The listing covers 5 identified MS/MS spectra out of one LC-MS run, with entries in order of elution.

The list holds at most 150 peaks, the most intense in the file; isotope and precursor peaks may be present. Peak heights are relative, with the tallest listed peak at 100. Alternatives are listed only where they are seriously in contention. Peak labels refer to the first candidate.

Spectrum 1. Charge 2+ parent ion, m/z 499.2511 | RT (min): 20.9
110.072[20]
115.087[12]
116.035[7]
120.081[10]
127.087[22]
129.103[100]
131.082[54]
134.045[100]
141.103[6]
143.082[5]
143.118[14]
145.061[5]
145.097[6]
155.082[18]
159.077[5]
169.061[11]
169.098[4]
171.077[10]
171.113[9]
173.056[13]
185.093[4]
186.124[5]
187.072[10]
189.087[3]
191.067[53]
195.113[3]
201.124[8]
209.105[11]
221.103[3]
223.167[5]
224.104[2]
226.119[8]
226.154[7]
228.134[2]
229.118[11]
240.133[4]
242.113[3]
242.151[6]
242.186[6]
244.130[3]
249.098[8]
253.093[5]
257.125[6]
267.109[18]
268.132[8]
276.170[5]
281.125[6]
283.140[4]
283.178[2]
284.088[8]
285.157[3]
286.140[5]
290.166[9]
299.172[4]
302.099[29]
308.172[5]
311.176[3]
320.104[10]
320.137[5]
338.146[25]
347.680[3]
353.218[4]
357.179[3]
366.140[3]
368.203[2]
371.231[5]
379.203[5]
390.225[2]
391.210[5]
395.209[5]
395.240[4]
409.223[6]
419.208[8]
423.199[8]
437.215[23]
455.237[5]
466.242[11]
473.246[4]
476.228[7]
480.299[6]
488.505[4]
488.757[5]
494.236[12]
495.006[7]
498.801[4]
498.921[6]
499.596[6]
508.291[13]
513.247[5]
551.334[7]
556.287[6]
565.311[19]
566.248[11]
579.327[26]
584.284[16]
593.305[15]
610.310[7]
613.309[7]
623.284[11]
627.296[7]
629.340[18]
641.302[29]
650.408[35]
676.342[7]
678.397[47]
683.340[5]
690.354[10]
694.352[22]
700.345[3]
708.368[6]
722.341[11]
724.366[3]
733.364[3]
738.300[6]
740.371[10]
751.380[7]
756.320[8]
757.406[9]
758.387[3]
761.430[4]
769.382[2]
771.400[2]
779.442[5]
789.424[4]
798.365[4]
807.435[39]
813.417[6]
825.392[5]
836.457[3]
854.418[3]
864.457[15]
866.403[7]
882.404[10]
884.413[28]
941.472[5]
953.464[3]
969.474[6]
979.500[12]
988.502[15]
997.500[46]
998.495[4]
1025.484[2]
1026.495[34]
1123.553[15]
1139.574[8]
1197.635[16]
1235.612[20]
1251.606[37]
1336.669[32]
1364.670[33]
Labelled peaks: 134.05 y1, 191.07 y2, 320.10 y3, 756.32 y7, 884.41 y8, 242.19 b2, 371.23 b3, 508.29 b4, 579.33 b5, 290.17 b5(2+), 678.40 b6, 807.44 b7, 864.46 b8, 116.04 y1-18, 173.06 y2-18, 302.10 y3-18, 738.30 y7-18, 866.40 y8-18, 353.22 b3-18, 789.42 b7-18, 551.33 a5, 779.44 a7, 997.50 p, 268.13 int VEG-18, 286.14 int VEG, 308.17 int HAV, 320.14 int EHA-18, 338.15 int EHA, 357.18 int AVEG, 437.22 int EHAV, 466.24 int KEHA, 110.07 Imm-H, 998.50 p iso1
Proposed peptide: LKEHAVEGD - 99%

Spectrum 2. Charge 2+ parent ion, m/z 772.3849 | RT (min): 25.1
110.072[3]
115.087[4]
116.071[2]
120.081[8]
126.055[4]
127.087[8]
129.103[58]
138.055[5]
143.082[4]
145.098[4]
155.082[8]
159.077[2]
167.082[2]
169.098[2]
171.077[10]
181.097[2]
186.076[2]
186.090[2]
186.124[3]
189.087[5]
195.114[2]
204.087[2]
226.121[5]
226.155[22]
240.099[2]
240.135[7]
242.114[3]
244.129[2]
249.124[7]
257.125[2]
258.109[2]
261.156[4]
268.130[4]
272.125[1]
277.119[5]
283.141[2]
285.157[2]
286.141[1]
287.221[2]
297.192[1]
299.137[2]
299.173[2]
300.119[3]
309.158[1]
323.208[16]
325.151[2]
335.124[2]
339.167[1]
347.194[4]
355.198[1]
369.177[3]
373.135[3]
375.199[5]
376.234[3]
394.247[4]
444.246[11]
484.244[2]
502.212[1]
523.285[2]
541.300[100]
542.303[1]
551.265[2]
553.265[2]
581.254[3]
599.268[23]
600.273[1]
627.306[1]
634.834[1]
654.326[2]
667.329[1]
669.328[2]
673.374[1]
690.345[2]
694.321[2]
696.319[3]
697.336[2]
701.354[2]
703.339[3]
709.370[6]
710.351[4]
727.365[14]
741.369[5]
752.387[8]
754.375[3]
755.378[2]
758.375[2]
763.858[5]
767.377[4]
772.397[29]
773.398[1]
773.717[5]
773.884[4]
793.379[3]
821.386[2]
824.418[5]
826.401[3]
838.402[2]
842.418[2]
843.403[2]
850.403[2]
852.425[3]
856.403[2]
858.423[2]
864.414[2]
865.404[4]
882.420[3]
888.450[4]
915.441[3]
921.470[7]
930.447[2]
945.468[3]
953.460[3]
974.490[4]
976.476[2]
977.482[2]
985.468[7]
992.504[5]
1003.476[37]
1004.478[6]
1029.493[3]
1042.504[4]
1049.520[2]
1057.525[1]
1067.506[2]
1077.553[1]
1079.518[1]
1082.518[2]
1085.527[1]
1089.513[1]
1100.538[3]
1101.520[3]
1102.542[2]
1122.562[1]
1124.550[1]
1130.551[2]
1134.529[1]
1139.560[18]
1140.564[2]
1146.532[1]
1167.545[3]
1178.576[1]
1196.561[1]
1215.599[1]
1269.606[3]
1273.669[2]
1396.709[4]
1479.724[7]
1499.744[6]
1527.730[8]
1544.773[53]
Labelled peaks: 347.19 y3, 444.25 y4, 541.30 y5, 1042.50 y9, 1139.56 y10, 277.12 b2, 888.45 b7, 1003.48 b8, 1100.54 b9, 1396.71 b12, 523.29 y5-18, 985.47 b8-18, 1082.52 b9-18, 690.35 b12-17(2+), 249.12 a2, 297.19 int PKA, 323.21 int PPK, 355.20 int EKP, 394.25 int PPKA, 484.24 int PKEE, 502.21 int KEED, 599.27 int PKEED, 696.32 int PKEEDP, 120.08 Imm-F, 542.30 y5 iso1, 600.27 int PKEED iso1, 1004.48 b8 iso1, 1140.56 y10 iso1
Proposed peptide: FEKPKEEDPPKAE - 99%

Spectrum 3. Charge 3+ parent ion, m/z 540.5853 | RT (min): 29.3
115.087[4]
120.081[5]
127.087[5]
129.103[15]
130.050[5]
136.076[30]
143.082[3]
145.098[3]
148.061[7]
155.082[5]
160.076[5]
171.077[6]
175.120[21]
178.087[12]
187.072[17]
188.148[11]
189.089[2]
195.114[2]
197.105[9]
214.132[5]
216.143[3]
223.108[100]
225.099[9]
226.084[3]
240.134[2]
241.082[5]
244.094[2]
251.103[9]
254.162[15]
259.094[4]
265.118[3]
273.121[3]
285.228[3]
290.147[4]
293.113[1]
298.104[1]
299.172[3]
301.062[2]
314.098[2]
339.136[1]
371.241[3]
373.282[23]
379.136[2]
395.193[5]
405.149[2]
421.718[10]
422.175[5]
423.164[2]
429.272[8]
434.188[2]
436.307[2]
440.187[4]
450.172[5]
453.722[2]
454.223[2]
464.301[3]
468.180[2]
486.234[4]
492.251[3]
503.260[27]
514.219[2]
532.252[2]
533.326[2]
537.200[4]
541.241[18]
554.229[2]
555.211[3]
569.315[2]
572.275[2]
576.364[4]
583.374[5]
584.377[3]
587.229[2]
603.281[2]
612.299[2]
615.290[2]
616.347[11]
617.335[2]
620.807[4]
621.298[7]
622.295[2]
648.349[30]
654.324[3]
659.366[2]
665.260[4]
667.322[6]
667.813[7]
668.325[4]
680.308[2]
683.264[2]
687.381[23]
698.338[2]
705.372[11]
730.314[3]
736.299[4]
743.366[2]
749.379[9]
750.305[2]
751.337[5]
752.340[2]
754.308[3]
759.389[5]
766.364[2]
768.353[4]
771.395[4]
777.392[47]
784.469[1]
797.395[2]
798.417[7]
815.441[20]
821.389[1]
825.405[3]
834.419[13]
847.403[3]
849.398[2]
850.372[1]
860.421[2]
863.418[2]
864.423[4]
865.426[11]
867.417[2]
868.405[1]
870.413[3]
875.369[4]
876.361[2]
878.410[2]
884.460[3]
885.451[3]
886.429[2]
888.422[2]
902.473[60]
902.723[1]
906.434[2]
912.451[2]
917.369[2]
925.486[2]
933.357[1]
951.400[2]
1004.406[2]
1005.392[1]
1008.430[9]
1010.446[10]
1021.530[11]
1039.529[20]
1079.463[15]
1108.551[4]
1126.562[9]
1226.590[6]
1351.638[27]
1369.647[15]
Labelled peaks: 175.12 y1, 290.15 y2, 195.11 y3(2+), 503.26 y4, 616.35 y5, 687.38 y6, 815.44 y7, 902.47 y8, 1039.53 y9, 1126.56 y10, 620.81 y11(2+), 1369.65 y12, 251.10 b2, 1004.41 b9, 273.12 y2-17, 486.23 y4-17, 798.42 y7-17, 884.46 y8-18, 885.45 y8-17, 1021.53 y9-18, 1108.55 y10-18, 612.30 y11-17(2+), 1351.64 y12-18, 223.11 a2, 197.11 int SH-28, 225.10 int SH, 226.08 int EN-18, 244.09 int EN, 265.12 int YE-28, 293.11 int YE, 299.17 int AIN, 440.19 int SHSQ, 136.08 Imm-Y
Proposed peptide: SYENSHSQAINVDR - 99%

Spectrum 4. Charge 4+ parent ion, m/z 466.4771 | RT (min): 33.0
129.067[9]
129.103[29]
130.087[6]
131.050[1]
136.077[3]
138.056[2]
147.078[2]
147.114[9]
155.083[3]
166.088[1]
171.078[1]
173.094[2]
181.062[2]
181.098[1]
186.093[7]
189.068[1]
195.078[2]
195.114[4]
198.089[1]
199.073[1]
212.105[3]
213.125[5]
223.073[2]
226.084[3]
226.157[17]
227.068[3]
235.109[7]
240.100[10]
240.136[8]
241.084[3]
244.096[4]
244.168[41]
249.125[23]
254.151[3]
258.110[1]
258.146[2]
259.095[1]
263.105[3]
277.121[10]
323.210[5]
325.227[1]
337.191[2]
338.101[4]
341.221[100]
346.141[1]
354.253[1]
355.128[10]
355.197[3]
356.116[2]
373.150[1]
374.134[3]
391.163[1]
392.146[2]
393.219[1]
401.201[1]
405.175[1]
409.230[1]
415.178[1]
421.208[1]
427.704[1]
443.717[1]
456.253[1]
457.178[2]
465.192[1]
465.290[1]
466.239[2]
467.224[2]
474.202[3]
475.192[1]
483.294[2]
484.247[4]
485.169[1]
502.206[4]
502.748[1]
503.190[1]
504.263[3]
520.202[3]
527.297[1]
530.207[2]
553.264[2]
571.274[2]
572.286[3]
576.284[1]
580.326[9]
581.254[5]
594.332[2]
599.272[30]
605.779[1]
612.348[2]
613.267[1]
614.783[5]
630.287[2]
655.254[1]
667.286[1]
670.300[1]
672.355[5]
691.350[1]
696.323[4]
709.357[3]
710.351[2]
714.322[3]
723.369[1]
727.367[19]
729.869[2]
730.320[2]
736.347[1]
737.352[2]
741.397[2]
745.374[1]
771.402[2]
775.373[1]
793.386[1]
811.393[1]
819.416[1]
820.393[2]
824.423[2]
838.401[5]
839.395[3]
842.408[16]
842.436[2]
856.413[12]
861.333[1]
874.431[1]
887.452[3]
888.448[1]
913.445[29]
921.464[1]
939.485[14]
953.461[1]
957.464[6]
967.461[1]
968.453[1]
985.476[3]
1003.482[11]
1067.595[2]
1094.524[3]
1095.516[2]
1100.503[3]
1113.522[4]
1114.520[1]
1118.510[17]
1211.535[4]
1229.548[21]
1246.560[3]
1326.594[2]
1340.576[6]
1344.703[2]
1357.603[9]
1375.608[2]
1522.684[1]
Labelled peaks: 147.11 y1, 244.17 y2, 341.22 y3, 456.25 y4, 714.32 y6, 842.44 y7, 939.49 y8, 1067.60 y9, 672.36 y11(2+), 729.87 y12(2+), 277.12 b2, 405.18 b3, 520.20 b4, 667.29 b5, 1522.68 b12, 129.10 y1-18, 130.09 y1-17, 226.16 y2-18, 323.21 y3-18, 696.32 y6-18, 824.42 y7-18, 921.46 y8-18, 502.21 b4-18, 503.19 b4-17, 249.13 a2, 354.25 int KPK, 391.16 int QDF, 392.15 int DFE, 483.29 int EKPK, 484.25 int PKEE, 599.27 int PKEED
Proposed peptide: FEQDFEKPKEEDPPK - 99%

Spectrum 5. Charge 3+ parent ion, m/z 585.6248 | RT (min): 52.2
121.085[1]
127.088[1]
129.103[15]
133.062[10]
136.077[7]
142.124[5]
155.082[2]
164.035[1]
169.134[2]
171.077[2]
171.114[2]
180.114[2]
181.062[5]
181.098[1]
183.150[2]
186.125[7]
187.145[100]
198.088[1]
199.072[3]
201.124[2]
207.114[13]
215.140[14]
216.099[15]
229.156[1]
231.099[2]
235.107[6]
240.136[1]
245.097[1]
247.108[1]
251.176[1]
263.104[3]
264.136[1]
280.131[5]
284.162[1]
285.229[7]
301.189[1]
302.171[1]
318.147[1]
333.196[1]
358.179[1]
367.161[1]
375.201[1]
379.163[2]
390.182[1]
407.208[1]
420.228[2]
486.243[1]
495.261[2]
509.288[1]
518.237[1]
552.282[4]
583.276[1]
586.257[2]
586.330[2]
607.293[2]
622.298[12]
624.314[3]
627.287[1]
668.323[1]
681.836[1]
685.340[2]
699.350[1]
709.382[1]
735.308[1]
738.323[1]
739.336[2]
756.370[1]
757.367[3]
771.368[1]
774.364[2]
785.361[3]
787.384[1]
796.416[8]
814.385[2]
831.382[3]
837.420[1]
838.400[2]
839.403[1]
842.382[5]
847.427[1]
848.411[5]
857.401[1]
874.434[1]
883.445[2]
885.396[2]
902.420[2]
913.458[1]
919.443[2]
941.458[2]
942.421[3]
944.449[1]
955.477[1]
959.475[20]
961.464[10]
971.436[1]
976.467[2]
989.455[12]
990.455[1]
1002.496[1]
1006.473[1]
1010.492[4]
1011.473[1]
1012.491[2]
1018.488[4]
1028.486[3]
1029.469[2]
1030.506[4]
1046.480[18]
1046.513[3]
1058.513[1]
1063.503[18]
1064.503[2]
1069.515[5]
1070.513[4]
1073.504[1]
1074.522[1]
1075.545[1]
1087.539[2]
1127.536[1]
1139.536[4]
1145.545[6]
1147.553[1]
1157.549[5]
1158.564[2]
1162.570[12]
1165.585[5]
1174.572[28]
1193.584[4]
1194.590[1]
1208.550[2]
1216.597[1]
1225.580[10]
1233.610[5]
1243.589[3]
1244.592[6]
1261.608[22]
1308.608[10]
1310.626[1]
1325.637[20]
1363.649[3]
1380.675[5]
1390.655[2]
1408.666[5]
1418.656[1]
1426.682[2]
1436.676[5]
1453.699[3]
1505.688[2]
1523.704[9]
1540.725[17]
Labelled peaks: 133.06 y1, 280.13 y2, 367.16 y3, 495.26 y4, 552.28 y5, 699.35 y6, 756.37 y7, 919.44 y8, 1075.55 y9, 1162.57 y10, 1325.64 y11, 1453.70 y12, 1540.73 y13, 215.14 b2, 302.17 b3, 263.10 y2-17, 1058.51 y9-17, 1145.55 y10-17, 1308.61 y11-17, 1436.68 y12-17, 1523.70 y13-17, 284.16 b3-18, 1243.59 b11-17, 622.30 b11-17(2+), 187.15 a2, 333.20 int FGK, 379.16 int SQY, 407.21 int YSR, 420.23 int FGKS, 136.08 Imm-Y
Proposed peptide: TLSQYSRYGFGKSFN - 99%

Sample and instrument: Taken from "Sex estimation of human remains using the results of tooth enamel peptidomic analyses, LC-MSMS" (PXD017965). organism=Homo sapiens. Protease treatment was omitted before the peptides were measured. Spectrometer: Q Exactive.